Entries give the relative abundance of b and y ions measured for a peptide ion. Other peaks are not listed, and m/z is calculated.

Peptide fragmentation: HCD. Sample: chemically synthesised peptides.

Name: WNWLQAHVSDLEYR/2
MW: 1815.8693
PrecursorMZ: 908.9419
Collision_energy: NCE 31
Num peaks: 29
175.119 22 y1
301.130 100 b2
338.182 59 y2
467.225 6 y3
487.209 57 b3
509.751 7 y8²⁺
545.270 6 y9²⁺
580.309 52 y4
600.293 21 b4
609.299 6 y10²⁺
665.841 20 y11²⁺
695.336 9 y5
728.352 3 b5
758.881 39 y12²⁺
782.368 71 y6
799.389 12 b6
815.902 17 y13²⁺
821.886 8 b13²⁺
881.436 55 y7
936.448 16 b7
1018.495 98 y8
1035.516 11 b8
1089.532 89 y9
1122.548 2 b9
1217.591 69 y10
1237.575 6 b10
1330.675 38 y11
1479.702 3 b12
1516.754 10 y12

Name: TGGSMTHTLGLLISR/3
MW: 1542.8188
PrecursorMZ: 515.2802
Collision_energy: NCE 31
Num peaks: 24
159.076 35 b2
175.119 14 y1
216.098 7 b3
262.151 12 y2
303.130 3 b4
336.642 2 b7²⁺
375.235 26 y3
387.166 4 b8²⁺
434.170 2 b5
488.319 23 y4
505.311 22 y9²⁺
601.403 7 y5
621.355 8 y11²⁺
658.425 43 y6
664.871 15 y12²⁺
672.277 5 b7
693.382 73 y13²⁺
721.893 100 y14²⁺
771.509 22 y7
773.325 2 b8
872.556 26 y8
943.430 6 b10
1009.615 10 y9
1056.514 3 b11

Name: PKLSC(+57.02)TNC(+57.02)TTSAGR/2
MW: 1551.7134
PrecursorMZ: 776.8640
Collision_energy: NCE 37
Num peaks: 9
175.119 20 y1
226.155 45 b2
339.239 32 b3
592.305 12 y6
752.336 13 y7
967.426 16 y9
1127.457 23 y10
1214.489 100 y11
1327.573 75 y12

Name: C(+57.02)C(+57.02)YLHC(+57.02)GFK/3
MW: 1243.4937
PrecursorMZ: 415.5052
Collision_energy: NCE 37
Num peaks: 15
147.113 55 y1
294.181 25 y2
321.069 43 b2
324.650 49 y5²⁺
351.203 33 y3
367.641 4 b5²⁺
381.192 17 y6²⁺
462.723 4 y7²⁺
484.132 31 b3
511.233 100 y4
597.216 5 b4
648.292 62 y5
734.275 5 b5
761.376 21 y6
924.440 3 y7

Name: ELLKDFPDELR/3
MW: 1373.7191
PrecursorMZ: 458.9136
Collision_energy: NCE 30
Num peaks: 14
175.119 18 y1
243.134 11 b2
288.203 31 y2
315.166 100 y5²⁺
417.246 48 y3
510.261 23 y8²⁺
532.273 98 y4
566.803 22 y9²⁺
599.340 3 b5
623.346 7 y10²⁺
629.325 76 y5
746.408 7 b6
776.394 8 y6
891.421 15 y7

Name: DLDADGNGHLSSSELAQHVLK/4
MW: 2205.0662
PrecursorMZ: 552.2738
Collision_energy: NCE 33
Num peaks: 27
147.113 86 y1
229.118 100 b2
248.666 6 y4²⁺
260.197 54 y2
344.145 38 b3
348.214 15 y6²⁺
359.265 18 y3
404.756 25 y7²⁺
496.324 26 y4
512.793 9 y9²⁺
556.309 6 y10²⁺
559.629 23 y16³⁺
597.971 23 y17³⁺
599.825 8 y11²⁺
621.650 23 y18³⁺
624.383 37 y5
659.992 35 y19³⁺
687.328 17 b20³⁺
695.420 95 y6
724.896 11 y13²⁺
753.407 20 y14²⁺
808.504 40 y7
838.939 34 y16²⁺
896.453 57 y17²⁺
1024.579 8 y9
1111.611 10 y10
1198.643 12 y11

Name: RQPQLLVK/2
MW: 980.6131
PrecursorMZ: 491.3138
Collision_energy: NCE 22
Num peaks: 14
147.113 74 y1
246.181 53 y2
285.167 8 b2
312.185 23 b5²⁺
359.265 10 y3
368.727 54 b6²⁺
418.261 21 b7²⁺
472.349 3 y4
510.278 11 b4
623.362 44 b5
697.461 7 y6
736.446 100 b6
825.519 8 y7
835.515 96 b7

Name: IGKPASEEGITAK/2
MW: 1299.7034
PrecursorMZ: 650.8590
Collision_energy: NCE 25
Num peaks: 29
147.113 2 y1
171.113 1 b2
218.150 2 y2
299.208 27 b3
319.198 4 y3
396.261 2 b4
432.282 1 y4
467.298 3 b5
489.303 3 y5
491.764 1 b10²⁺
501.759 11 y10²⁺
542.288 1 b11²⁺
554.330 1 b6
565.806 24 y11²⁺
577.806 1 b12²⁺
594.317 14 y12²⁺
618.346 2 y6
683.372 1 b7
747.388 2 y7
812.415 1 b8
834.420 4 y8
869.436 1 b9
905.457 4 y9
982.520 2 b10
1002.510 100 y10
1083.568 1 b11
1130.605 1 y11
1154.605 2 b12
1187.627 1 y12

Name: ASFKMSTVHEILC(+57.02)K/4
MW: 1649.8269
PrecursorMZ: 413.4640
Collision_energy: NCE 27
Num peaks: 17
147.113 29 y1
159.076 17 b2
307.143 21 y2
400.210 44 y6²⁺
420.228 15 y3
449.237 18 y11³⁺
449.744 12 y7²⁺
498.260 47 y12³⁺
500.268 12 y8²⁺
527.271 100 y13³⁺
533.312 24 y4
543.784 32 y9²⁺
609.305 76 y10²⁺
662.354 22 y5
673.352 40 y11²⁺
799.413 26 y6
1086.561 4 y9

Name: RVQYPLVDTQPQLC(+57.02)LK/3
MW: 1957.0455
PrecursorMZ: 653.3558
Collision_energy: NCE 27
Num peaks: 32
147.113 4 y1
256.177 1 b2
260.197 3 y2
274.153 1 b4²⁺
322.679 16 b5²⁺
379.221 4 b6²⁺
379.715 21 y6²⁺
384.235 6 b3
420.228 6 y3
428.756 6 b7²⁺
443.744 1 y7²⁺
486.269 2 b8²⁺
494.268 1 y8²⁺
533.312 7 y4
536.793 9 b9²⁺
547.299 29 b4
600.822 1 b10²⁺
601.316 1 y10²⁺
649.349 1 b11²⁺
661.370 4 y5
706.384 1 y12²⁺
757.436 43 b6
758.423 100 y6
856.504 25 b7
886.482 3 y7
906.477 1 b15²⁺
971.531 16 b8
987.529 5 y8
1072.579 4 b9
1102.556 9 y9
1200.637 9 b10
1201.625 8 y10

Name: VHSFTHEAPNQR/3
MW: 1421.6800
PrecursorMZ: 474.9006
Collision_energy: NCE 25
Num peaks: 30
175.119 1 y1
237.135 35 b2
257.640 8 y4²⁺
293.159 2 y5²⁺
303.178 1 y2
324.167 2 b3
355.174 12 b6²⁺
357.680 1 y6²⁺
417.220 2 y3
419.696 24 b7²⁺
426.210 8 y7²⁺
455.214 20 b8²⁺
471.235 1 b4
476.733 8 y8²⁺
503.741 1 b9²⁺
514.273 40 y4
550.268 5 y9²⁺
560.762 1 b10²⁺
572.283 2 b5
585.310 23 y5
593.784 100 y10²⁺
624.791 1 b11²⁺
662.313 11 y11²⁺
709.342 2 b6
714.353 16 y6
838.384 1 b7
851.412 2 y7
909.421 1 b8
952.460 1 y8
1099.528 1 y9

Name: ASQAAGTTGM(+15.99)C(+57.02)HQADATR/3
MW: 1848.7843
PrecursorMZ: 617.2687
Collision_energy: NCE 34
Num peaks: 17
159.076 11 b2
175.119 7 y1
287.135 43 b3
347.204 44 y3
358.172 35 b4
462.231 14 y4
533.268 31 y5
553.229 14 y9²⁺
581.740 34 y10²⁺
632.264 29 y11²⁺
661.326 31 y6
682.788 34 y12²⁺
711.298 100 y13²⁺
746.817 100 y14²⁺
782.336 84 y15²⁺
798.385 24 y7
958.416 18 y8